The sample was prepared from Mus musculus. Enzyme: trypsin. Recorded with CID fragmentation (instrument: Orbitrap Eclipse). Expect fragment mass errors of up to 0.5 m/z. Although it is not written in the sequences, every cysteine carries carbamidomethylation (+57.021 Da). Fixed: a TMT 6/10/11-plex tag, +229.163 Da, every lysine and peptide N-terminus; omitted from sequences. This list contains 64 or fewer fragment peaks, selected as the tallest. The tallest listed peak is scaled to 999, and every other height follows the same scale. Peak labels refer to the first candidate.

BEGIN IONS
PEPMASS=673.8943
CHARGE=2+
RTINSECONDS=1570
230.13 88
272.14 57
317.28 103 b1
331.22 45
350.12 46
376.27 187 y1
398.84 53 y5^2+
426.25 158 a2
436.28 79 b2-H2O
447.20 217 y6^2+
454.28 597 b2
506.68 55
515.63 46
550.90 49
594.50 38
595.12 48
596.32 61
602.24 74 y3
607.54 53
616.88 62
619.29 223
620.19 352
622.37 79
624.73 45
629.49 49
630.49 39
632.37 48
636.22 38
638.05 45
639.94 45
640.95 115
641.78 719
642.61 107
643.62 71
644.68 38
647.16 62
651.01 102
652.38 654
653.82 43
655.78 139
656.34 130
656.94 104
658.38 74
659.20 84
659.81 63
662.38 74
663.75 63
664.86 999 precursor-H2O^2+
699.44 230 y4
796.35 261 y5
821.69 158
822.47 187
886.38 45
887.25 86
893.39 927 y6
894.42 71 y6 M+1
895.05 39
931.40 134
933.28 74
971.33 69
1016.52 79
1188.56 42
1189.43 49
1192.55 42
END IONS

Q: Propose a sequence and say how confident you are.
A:
1. SHPPPPEK | 0.98

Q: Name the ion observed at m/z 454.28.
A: You are looking at b2 at m/z 454.28, which corresponds to the first 2 residues (SH), charge 1+.